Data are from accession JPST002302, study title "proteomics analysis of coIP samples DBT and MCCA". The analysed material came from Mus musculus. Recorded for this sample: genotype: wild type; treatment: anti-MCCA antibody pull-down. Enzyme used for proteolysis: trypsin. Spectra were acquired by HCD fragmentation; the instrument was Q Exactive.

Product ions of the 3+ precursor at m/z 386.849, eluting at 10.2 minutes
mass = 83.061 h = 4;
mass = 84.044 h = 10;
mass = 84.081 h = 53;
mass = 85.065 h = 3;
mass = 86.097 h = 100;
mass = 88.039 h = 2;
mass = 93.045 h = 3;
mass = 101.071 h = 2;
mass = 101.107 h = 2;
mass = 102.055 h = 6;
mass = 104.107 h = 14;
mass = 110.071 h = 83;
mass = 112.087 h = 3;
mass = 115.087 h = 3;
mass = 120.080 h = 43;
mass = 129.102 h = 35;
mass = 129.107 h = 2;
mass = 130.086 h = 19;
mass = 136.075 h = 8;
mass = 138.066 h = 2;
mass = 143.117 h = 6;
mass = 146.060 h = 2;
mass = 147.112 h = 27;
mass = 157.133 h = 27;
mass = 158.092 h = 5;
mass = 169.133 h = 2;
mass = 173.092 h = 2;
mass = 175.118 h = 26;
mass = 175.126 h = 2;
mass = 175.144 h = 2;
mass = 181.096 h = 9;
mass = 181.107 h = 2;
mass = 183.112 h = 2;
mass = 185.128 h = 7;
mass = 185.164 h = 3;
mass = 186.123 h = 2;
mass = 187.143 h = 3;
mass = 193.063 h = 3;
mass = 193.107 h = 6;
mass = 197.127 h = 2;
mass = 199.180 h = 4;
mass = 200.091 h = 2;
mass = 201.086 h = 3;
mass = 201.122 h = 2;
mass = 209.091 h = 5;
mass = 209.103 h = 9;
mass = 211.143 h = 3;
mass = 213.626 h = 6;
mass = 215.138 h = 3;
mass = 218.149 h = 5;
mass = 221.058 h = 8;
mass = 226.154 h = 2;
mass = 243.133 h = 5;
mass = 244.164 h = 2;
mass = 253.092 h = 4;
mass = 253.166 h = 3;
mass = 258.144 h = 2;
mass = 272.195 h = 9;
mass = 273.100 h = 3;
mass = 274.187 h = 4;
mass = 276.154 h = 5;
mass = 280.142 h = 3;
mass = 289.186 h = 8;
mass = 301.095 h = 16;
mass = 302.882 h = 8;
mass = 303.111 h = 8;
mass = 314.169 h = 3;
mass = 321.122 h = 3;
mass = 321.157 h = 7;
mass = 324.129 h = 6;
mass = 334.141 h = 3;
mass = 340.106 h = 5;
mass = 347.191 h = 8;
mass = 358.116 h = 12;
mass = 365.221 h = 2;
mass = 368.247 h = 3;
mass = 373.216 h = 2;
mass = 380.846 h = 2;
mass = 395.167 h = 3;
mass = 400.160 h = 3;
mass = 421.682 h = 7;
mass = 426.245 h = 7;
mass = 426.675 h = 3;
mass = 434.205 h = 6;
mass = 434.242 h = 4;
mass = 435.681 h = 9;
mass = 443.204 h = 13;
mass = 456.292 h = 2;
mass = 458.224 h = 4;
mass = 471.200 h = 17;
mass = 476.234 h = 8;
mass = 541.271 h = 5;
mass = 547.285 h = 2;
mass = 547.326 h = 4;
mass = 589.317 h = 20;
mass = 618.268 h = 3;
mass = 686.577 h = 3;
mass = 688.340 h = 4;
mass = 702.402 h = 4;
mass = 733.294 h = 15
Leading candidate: HM[Dioxidation]GLFDHAAK (prob. 90%)
Modifications: dioxidation on M2
Formula: C50H75N15O15S
Calculated monoisotopic mass: 1157.5288 Da
Matched intensity: 62%
Bonds covered: 8 of 9
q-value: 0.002
Organism: Mus musculus
Marked peaks: 147.112 = y1, 218.149 = y2, 289.186 = y3, 426.245 = y4, 213.626 = y4^2+, 541.271 = y5, 688.340 = y6, 301.095 = b2, 358.116 = b3, 471.200 = b4, 618.268 = b5, 733.294 = b6, 435.681 = b7^2+, 129.102 = y1-H2O, 130.086 = y1-NH3, 201.122 = y2-NH3, 340.106 = b3-H2O, 426.675 = b7-H2O^2+, 273.100 = a2, 443.204 = a4, 380.846 = parent-H2O^3+, 181.107 = int. HA-CO, 193.063 = int. M[Dioxidation]G-CO, 209.103 = int. HA, 221.058 = int. M[Dioxidation]G, 253.092 = int. DH, 280.142 = int. HAA, 324.129 = int. DHA, 334.141 = int. M[Dioxidation]GL, 395.167 = int. DHAA, 400.160 = int. FDH, 84.081 = imm(K-NH3), 86.097 = imm(L/I), 88.039 = imm(D), 101.107 = imm(K), 110.071 = imm(H), 120.080 = imm(F)